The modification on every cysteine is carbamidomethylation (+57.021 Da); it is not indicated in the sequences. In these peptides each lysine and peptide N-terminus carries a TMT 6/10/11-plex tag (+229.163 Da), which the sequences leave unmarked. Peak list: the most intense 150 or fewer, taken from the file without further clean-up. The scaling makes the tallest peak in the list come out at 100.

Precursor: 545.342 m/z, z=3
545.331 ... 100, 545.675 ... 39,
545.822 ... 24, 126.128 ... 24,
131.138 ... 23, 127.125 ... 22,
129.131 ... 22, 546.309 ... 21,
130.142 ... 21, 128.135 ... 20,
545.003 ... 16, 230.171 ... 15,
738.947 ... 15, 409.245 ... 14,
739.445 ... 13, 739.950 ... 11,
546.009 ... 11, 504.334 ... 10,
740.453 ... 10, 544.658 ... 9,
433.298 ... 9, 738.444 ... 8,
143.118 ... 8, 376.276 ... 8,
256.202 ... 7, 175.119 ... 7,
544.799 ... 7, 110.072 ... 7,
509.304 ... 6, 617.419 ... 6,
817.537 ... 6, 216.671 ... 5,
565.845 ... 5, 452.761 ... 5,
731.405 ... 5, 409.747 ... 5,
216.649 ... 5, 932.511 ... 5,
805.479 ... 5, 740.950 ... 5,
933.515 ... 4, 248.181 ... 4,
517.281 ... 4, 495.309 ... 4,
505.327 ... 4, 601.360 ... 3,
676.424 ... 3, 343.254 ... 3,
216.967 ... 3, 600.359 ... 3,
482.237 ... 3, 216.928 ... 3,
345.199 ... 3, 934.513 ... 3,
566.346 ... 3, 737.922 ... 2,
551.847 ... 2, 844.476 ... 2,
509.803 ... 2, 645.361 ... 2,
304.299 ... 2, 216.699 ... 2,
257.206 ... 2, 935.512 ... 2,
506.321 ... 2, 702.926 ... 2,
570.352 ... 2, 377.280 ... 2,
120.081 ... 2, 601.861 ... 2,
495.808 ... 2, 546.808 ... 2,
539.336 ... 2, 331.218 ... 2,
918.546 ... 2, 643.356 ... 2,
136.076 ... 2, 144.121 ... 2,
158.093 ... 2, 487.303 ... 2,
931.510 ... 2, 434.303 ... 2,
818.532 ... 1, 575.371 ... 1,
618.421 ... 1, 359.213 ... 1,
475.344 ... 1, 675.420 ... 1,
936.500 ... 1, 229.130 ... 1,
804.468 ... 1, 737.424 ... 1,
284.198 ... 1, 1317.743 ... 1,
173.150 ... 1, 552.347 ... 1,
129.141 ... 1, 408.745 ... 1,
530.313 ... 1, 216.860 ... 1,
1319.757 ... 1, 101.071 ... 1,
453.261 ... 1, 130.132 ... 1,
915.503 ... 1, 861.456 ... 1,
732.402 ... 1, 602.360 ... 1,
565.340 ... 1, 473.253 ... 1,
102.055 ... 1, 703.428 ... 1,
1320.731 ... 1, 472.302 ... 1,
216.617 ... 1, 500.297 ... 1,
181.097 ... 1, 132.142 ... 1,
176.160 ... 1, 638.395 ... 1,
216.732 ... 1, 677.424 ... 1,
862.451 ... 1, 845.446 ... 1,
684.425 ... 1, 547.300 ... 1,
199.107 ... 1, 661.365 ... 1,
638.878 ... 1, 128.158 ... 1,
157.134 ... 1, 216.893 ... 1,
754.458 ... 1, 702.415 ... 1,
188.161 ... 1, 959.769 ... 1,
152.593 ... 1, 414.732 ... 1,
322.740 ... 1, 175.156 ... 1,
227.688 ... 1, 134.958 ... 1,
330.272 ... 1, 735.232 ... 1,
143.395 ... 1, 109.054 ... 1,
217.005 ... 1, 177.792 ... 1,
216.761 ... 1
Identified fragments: 376.276 = y1, 433.298 = y2, 504.334 = y3, 617.419 = y4, 817.537 = y6, 345.199 = b1, 409.245 = b3^2, 452.761 = b4^2, 509.304 = b5^2, 565.845 = b6^2, 601.360 = b7^2, 487.303 = y3-NH3, 500.297 = b5-H2O^2, 539.336 = parent-H2O^3, 230.171 = intact tag, 126.128 = reporter ion, 127.125 = reporter ion, 128.135 = reporter ion, 129.131 = reporter ion, 129.141 = reporter ion, 130.132 = reporter ion, 130.142 = reporter ion, 131.138 = reporter ion, 132.142 = reporter ion isotope, 377.280 = y1 isotope, 409.747 = b3^2 isotope, 434.303 = y2 isotope, 453.261 = b4^2 isotope, 509.803 = b5^2 isotope, 566.346 = b6^2 isotope, 601.861 = b7^2 isotope, 602.360 = b7^2 2nd isotope, 618.421 = y4 isotope
Candidate peptides:
1. DKDSLLAGK (prob. 0.99)
Mods: only the fixed ones
Chemical formula: C64[13C]12H131N14[15N]3O21
Theoretical neutral mass: 1633.0019 Da
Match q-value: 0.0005
From protein: Plasmalemma vesicle-associated protein (Plvap, Q9WV78)
Residues whose order the peaks leave open: K2-D3

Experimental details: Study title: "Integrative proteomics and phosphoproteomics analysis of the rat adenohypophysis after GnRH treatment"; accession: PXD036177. organism=Rattus norvegicus. The sample: material: adenohypophysis; multiplexed conditions: negative control and GnRH (gonadorelin) treated. Proteolytic enzyme: trypsin. MS instrument: Q Exactive HF | fragmentation: HCD.